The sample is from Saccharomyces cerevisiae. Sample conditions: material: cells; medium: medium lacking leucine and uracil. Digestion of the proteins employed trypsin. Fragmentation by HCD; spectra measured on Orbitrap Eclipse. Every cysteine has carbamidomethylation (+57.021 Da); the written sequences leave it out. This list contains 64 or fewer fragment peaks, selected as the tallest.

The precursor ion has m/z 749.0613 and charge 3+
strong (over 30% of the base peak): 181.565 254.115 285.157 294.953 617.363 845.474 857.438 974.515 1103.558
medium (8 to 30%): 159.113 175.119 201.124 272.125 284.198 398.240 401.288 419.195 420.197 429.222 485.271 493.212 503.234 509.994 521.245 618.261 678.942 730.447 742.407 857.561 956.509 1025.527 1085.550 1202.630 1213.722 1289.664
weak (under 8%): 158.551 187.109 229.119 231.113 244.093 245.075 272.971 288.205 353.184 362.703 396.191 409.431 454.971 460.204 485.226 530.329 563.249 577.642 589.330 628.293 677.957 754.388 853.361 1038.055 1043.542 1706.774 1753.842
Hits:
1. NK(ac)ISSK(ac)DVSVEEDISELLR [85%]
Molecular formula: C95H161N25O37
Monoisotopic mass: 2244.1485 Da
Precursor mass error: +6.0 ppm
Intensity explained: 53%
Residues whose order the peaks leave open: N1-K2, S5-K6
Ion assignments: 159.113 internal VS-CO, 175.119 y1, 187.109 internal VS, 201.124 internal IS, 229.119 internal VE, 245.075 internal ED, 284.198 internal K(ac)I, 285.157 b2, 288.205 y2, 362.703 b6-H2O++, 398.240 b3, 401.288 y3, 429.222 b7++, 460.204 internal SSK(ac)D, 485.271 b4, 530.329 y4, 617.363 y5, 730.447 y6, 742.407 b6, 845.474 y7, 857.438 b7, 956.509 b8, 974.515 y8, 1025.527 b9-H2O, 1043.542 b9, 1085.550 y9-H2O, 1103.558 y9, 1202.630 y10, 1289.664 y11